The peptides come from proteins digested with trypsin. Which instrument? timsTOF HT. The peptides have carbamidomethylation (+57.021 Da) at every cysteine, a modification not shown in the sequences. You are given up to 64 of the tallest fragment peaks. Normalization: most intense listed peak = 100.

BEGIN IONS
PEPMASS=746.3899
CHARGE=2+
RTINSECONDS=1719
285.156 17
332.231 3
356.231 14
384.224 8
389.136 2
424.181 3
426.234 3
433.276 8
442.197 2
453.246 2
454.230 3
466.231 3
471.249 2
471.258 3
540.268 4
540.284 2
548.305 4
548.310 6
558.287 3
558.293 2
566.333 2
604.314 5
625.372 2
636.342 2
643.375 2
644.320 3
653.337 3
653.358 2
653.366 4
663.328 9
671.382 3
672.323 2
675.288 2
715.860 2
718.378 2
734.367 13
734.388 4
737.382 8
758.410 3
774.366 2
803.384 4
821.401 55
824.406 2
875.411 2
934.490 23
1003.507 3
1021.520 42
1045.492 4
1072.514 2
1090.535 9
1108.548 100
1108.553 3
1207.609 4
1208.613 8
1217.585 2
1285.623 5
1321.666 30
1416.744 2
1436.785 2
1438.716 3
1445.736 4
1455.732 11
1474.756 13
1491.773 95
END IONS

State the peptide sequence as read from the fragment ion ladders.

The 2+ precursor ion, m/z 746.3899, has neutral mass 1490.765 Da.

y series from the C-terminal end, starting value H2O + H+ (19.018):
y ion 332.231: +313.213 = a gap (residues unknown)
y ion 433.276: +101.045 = T
y ion 548.305: +115.029 = D
y ion 663.328: +115.023 = D
y ion 734.367: +71.039 = A
y ion 821.401: +87.034 = S
y ion 934.490: +113.089 = L/I
y ion 1021.520: +87.030 = S
y ion 1108.548: +87.028 = S
y ion 1207.609: +99.061 = V
y ion 1321.666: +114.057 = N
Remainder from the last y ion to MH+: 170.11 = possibly A + V, or G + L/I

Series: b; read from: N-terminus; start: a proton (1.007):
b ion 285.156: +284.149 = possibly Q + R
b ion 384.224: +99.068 = V
b ion 471.258: +87.034 = S
b ion 558.287: +87.029 = S
b ion 671.382: +113.095 = L/I
b ion 758.410: +87.028 = S

Partial sequence: [gap 170.11]NVSSLSADDT[gap 313.213]. Each L may be isoleucine.

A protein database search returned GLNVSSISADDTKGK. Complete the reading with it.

- GL: calculated 170.106, observed 170.11
- KGK: calculated 313.211, observed 313.213
Calculated mass 1490.758 Da; observed 1490.765 Da.

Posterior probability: 99%
Labelled peaks: {"y3": 332.231, "y4": 433.276, "y5": 548.305, "y6": 663.328, "y7": 734.367, "y8": 821.401, "y9": 934.490, "y10": 1021.520, "y11": 1108.548, "y12": 1207.609, "y12^2+": 604.314, "y13": 1321.666, "b3": 285.156, "b4": 384.224, "b5": 471.258, "b6": 558.287, "b7": 671.382, "b8": 758.410, "y8-H2O": 803.384, "y10-H2O": 1003.507, "y11-H2O": 1090.535, "y14-H2O": 1416.744, "b5-H2O": 453.246, "b5-NH3": 454.230, "b6-H2O": 540.284, "b7-H2O": 653.358, "a4": 356.231, "a7": 643.375, "parent-H2O^2+": 737.382, "parent": 1491.773}